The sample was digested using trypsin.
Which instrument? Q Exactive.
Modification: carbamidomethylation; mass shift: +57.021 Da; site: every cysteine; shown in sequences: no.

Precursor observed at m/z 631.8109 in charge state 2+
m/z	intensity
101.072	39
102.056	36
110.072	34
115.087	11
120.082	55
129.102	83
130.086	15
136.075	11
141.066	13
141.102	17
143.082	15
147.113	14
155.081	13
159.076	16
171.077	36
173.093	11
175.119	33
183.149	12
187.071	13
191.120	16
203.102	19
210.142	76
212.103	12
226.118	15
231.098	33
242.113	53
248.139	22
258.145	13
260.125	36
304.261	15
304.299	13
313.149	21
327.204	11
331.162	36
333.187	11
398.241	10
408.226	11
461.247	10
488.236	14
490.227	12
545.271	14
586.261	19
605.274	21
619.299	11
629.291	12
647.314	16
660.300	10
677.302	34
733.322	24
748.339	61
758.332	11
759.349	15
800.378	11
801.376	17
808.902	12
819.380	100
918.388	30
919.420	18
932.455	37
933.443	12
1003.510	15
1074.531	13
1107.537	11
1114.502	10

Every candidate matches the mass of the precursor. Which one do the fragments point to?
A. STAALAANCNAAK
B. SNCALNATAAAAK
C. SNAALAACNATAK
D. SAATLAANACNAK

Choice A, STAALAANCNAAK. Matched b and y ions: 9 for A, 1 for B, 2 for C and 7 for D.

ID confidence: 0.99
Identified fragments:
* 129.102 = y1-H2O+
* 130.086 = y1-NH3+
* 147.113 = y1+
* 171.077 = b2-H2O+
* 242.113 = b3-H2O+
* 260.125 = b3+
* 313.149 = b4-H2O+
* 327.204 = internal AALA
* 331.162 = b4+
* 677.302 = y6+
* 748.339 = y7+
* 819.380 = y8+
* 932.455 = y9+
* 1003.510 = y10+
* 1074.531 = y11+